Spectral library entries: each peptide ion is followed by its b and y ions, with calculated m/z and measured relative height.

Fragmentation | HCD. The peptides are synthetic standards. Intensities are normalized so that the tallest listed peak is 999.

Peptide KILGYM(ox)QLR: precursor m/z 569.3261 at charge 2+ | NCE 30
m/z 175.119 | height 86 | assignment y1
m/z 242.186 | height 161 | assignment b2
m/z 288.203 | height 21 | assignment y2
m/z 355.270 | height 107 | assignment b3
m/z 412.292 | height 21 | assignment b4
m/z 416.262 | height 32 | assignment y3
m/z 448.737 | height 107 | assignment y7²⁺
m/z 505.279 | height 11 | assignment y8²⁺
m/z 563.297 | height 54 | assignment y4
m/z 575.355 | height 32 | assignment b5
m/z 726.360 | height 86 | assignment y5
m/z 783.382 | height 547 | assignment y6
m/z 896.466 | height 999 | assignment y7
m/z 1009.550 | height 279 | assignment y8

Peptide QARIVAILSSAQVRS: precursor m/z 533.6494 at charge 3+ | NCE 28
m/z 106.050 | height 50 | assignment y1
m/z 200.103 | height 60 | assignment b2
m/z 235.148 | height 20 | assignment b4²⁺
m/z 262.151 | height 50 | assignment y2
m/z 280.661 | height 20 | assignment y5²⁺
m/z 284.682 | height 20 | assignment b5²⁺
m/z 320.200 | height 210 | assignment b6²⁺
m/z 324.177 | height 30 | assignment y6²⁺
m/z 361.219 | height 130 | assignment y3
m/z 367.693 | height 60 | assignment y7²⁺
m/z 376.742 | height 210 | assignment b7²⁺
m/z 424.235 | height 50 | assignment y8²⁺
m/z 433.285 | height 100 | assignment b8²⁺
m/z 469.288 | height 20 | assignment b4
m/z 476.801 | height 50 | assignment b9²⁺
m/z 489.278 | height 270 | assignment y4
m/z 516.296 | height 30 | assignment y10²⁺
m/z 560.315 | height 340 | assignment y5
m/z 568.357 | height 40 | assignment b5
m/z 622.372 | height 40 | assignment y12²⁺
m/z 639.394 | height 659 | assignment b6
m/z 647.347 | height 480 | assignment y6
m/z 734.379 | height 999 | assignment y7
m/z 747.449 | height 20 | assignment b14²⁺
m/z 752.478 | height 959 | assignment b7
m/z 847.463 | height 240 | assignment y8
m/z 865.562 | height 150 | assignment b8
m/z 952.594 | height 20 | assignment b9
m/z 960.547 | height 20 | assignment y9

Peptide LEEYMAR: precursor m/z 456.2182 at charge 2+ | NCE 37
m/z 175.119 | height 480 | assignment y1
m/z 243.134 | height 310 | assignment b2
m/z 246.156 | height 230 | assignment y2
m/z 372.177 | height 20 | assignment b3
m/z 377.197 | height 260 | assignment y3
m/z 540.260 | height 619 | assignment y4
m/z 669.302 | height 999 | assignment y5
m/z 798.345 | height 609 | assignment y6

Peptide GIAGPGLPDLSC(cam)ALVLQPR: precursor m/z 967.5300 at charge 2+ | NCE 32
m/z 171.113 | height 20 | assignment b2
m/z 175.119 | height 20 | assignment y1
m/z 272.172 | height 120 | assignment y2
m/z 299.171 | height 20 | assignment b4
m/z 396.224 | height 70 | assignment b5
m/z 400.230 | height 70 | assignment y3
m/z 453.246 | height 120 | assignment b6
m/z 513.314 | height 90 | assignment y4
m/z 566.330 | height 90 | assignment b7
m/z 612.383 | height 60 | assignment y5
m/z 684.869 | height 80 | assignment y12²⁺
m/z 725.467 | height 30 | assignment y6
m/z 741.411 | height 20 | assignment y13²⁺
m/z 796.504 | height 30 | assignment y7
m/z 818.448 | height 70 | assignment y15²⁺
m/z 956.535 | height 70 | assignment y8
m/z 1043.567 | height 130 | assignment y9
m/z 1156.651 | height 160 | assignment y10
m/z 1271.678 | height 40 | assignment y11
m/z 1368.730 | height 999 | assignment y12
m/z 1481.814 | height 30 | assignment y13
m/z 1538.836 | height 30 | assignment y14
m/z 1692.910 | height 20 | assignment y16

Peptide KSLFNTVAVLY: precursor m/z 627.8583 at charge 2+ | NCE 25
m/z 182.081 | height 240 | assignment y1
m/z 295.165 | height 410 | assignment y2
m/z 394.234 | height 20 | assignment y3
m/z 395.727 | height 40 | assignment b7²⁺
m/z 431.245 | height 150 | assignment b8²⁺
m/z 465.271 | height 10 | assignment y4
m/z 476.287 | height 10 | assignment b4
m/z 480.779 | height 150 | assignment b9²⁺
m/z 537.321 | height 40 | assignment b10²⁺
m/z 691.377 | height 10 | assignment b6
m/z 790.446 | height 70 | assignment b7
m/z 861.483 | height 330 | assignment b8
m/z 960.551 | height 999 | assignment b9
m/z 1073.635 | height 280 | assignment b10

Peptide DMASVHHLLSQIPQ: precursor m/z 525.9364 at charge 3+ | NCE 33
m/z 147.076 | height 240 | assignment y1
m/z 244.129 | height 999 | assignment y2
m/z 247.075 | height 80 | assignment b2
m/z 318.112 | height 30 | assignment b3
m/z 389.669 | height 10 | assignment b7²⁺
m/z 405.144 | height 10 | assignment b4
m/z 446.211 | height 100 | assignment b8²⁺
m/z 502.753 | height 140 | assignment b9²⁺
m/z 546.269 | height 80 | assignment b10²⁺
m/z 610.298 | height 200 | assignment b11²⁺
m/z 641.271 | height 20 | assignment b6
m/z 666.840 | height 20 | assignment b12²⁺
m/z 778.330 | height 40 | assignment b7
m/z 891.414 | height 50 | assignment b8
m/z 1004.498 | height 30 | assignment b9
m/z 1091.530 | height 20 | assignment b10
m/z 1219.589 | height 30 | assignment b11

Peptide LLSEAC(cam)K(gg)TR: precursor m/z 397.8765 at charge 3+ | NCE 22
m/z 175.119 | height 50 | assignment y1
m/z 227.175 | height 230 | assignment b2
m/z 276.167 | height 170 | assignment y2
m/z 314.207 | height 10 | assignment b3
m/z 339.671 | height 50 | assignment y4²⁺
m/z 375.190 | height 240 | assignment y5²⁺
m/z 439.711 | height 60 | assignment y6²⁺
m/z 443.250 | height 10 | assignment b4
m/z 483.227 | height 999 | assignment y7²⁺
m/z 514.287 | height 20 | assignment b5
m/z 518.305 | height 200 | assignment y3
m/z 539.769 | height 420 | assignment y8²⁺
m/z 678.335 | height 230 | assignment y4
m/z 749.372 | height 420 | assignment y5
m/z 878.415 | height 50 | assignment y6
m/z 965.447 | height 30 | assignment y7

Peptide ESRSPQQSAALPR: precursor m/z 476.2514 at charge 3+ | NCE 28
m/z 175.119 | height 40 | assignment y1
m/z 193.132 | height 10 | assignment y3²⁺
m/z 217.082 | height 10 | assignment b2
m/z 264.169 | height 30 | assignment y5²⁺
m/z 272.172 | height 270 | assignment y2
m/z 307.685 | height 20 | assignment y6²⁺
m/z 343.167 | height 120 | assignment b6²⁺
m/z 371.714 | height 30 | assignment y7²⁺
m/z 373.183 | height 30 | assignment b3
m/z 385.256 | height 260 | assignment y3
m/z 407.196 | height 150 | assignment b7²⁺
m/z 450.712 | height 120 | assignment b8²⁺
m/z 456.293 | height 999 | assignment y4
m/z 460.215 | height 80 | assignment b4
m/z 484.270 | height 20 | assignment y9²⁺
m/z 486.231 | height 30 | assignment b9²⁺
m/z 521.749 | height 10 | assignment b10²⁺
m/z 527.330 | height 739 | assignment y5
m/z 605.836 | height 50 | assignment y11²⁺
m/z 614.362 | height 959 | assignment y6
m/z 649.352 | height 50 | assignment y12²⁺
m/z 685.326 | height 340 | assignment b6
m/z 742.421 | height 330 | assignment y7
m/z 813.385 | height 70 | assignment b7
m/z 900.417 | height 20 | assignment b8

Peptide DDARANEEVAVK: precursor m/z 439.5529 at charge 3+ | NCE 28
m/z 147.113 | height 529 | assignment y1
m/z 231.061 | height 270 | assignment b2
m/z 246.181 | height 300 | assignment y2
m/z 317.218 | height 480 | assignment y3
m/z 416.287 | height 539 | assignment y4
m/z 458.199 | height 60 | assignment b4
m/z 508.280 | height 130 | assignment y9²⁺
m/z 529.237 | height 60 | assignment b5
m/z 543.799 | height 999 | assignment y10²⁺
m/z 545.329 | height 190 | assignment y5
m/z 601.312 | height 300 | assignment y11²⁺
m/z 643.279 | height 180 | assignment b6
m/z 674.372 | height 70 | assignment y6
m/z 772.322 | height 180 | assignment b7
m/z 901.365 | height 140 | assignment b8

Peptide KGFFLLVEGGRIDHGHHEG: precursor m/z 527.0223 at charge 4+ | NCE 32
m/z 186.124 | height 20 | assignment b2
m/z 205.082 | height 10 | assignment y2
m/z 268.614 | height 20 | assignment y5²⁺
m/z 333.192 | height 60 | assignment b3
m/z 337.144 | height 70 | assignment y6²⁺
m/z 342.141 | height 310 | assignment y3
m/z 353.169 | height 30 | assignment y9³⁺
m/z 353.718 | height 20 | assignment b6²⁺
m/z 391.183 | height 40 | assignment y11³⁺
m/z 434.197 | height 60 | assignment y12³⁺
m/z 467.220 | height 130 | assignment y13³⁺
m/z 479.200 | height 60 | assignment y4
m/z 480.261 | height 270 | assignment b4
m/z 504.915 | height 30 | assignment y14³⁺
m/z 536.221 | height 80 | assignment y5
m/z 557.760 | height 40 | assignment y10²⁺
m/z 586.271 | height 539 | assignment y11²⁺
m/z 593.345 | height 699 | assignment b5
m/z 634.336 | height 20 | assignment b17³⁺
m/z 650.792 | height 999 | assignment y12²⁺
m/z 673.280 | height 150 | assignment y6
m/z 700.327 | height 639 | assignment y13²⁺
m/z 706.429 | height 490 | assignment b6
m/z 716.901 | height 70 | assignment b13²⁺
m/z 756.869 | height 200 | assignment y14²⁺
m/z 805.497 | height 70 | assignment b7
m/z 813.411 | height 60 | assignment y15²⁺
m/z 882.471 | height 20 | assignment b16²⁺
m/z 886.945 | height 10 | assignment y16²⁺

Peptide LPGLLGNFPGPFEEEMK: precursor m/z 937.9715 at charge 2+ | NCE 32
m/z 147.113 | height 90 | assignment y1
m/z 211.144 | height 70 | assignment b2
m/z 268.166 | height 619 | assignment b3
m/z 278.153 | height 150 | assignment y2
m/z 381.250 | height 380 | assignment b4
m/z 407.196 | height 50 | assignment y3
m/z 494.334 | height 80 | assignment b5
m/z 532.242 | height 20 | assignment y9²⁺
m/z 536.238 | height 90 | assignment y4
m/z 551.355 | height 20 | assignment b6
m/z 665.281 | height 80 | assignment y5
m/z 665.398 | height 60 | assignment b7
m/z 812.466 | height 120 | assignment b8
m/z 881.429 | height 130 | assignment y16²⁺
m/z 909.402 | height 140 | assignment y7
m/z 1063.476 | height 999 | assignment y9
m/z 1210.545 | height 160 | assignment y10
m/z 1324.588 | height 70 | assignment y11
m/z 1381.609 | height 300 | assignment y12
m/z 1494.693 | height 140 | assignment y13
m/z 1597.790 | height 10 | assignment b15
m/z 1607.777 | height 10 | assignment y14
m/z 1664.799 | height 60 | assignment y15

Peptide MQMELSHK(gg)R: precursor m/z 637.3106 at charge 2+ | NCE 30
m/z 175.119 | height 90 | assignment y1
m/z 260.106 | height 589 | assignment b2
m/z 377.720 | height 40 | assignment y5²⁺
m/z 391.147 | height 130 | assignment b3
m/z 417.257 | height 140 | assignment y2
m/z 507.761 | height 340 | assignment y7²⁺
m/z 520.189 | height 100 | assignment b4
m/z 554.316 | height 230 | assignment y3
m/z 571.790 | height 140 | assignment y8²⁺
m/z 641.348 | height 529 | assignment y4
m/z 754.432 | height 420 | assignment y5
m/z 883.474 | height 480 | assignment y6
m/z 1014.515 | height 999 | assignment y7
m/z 1099.502 | height 30 | assignment b8
m/z 1142.573 | height 80 | assignment y8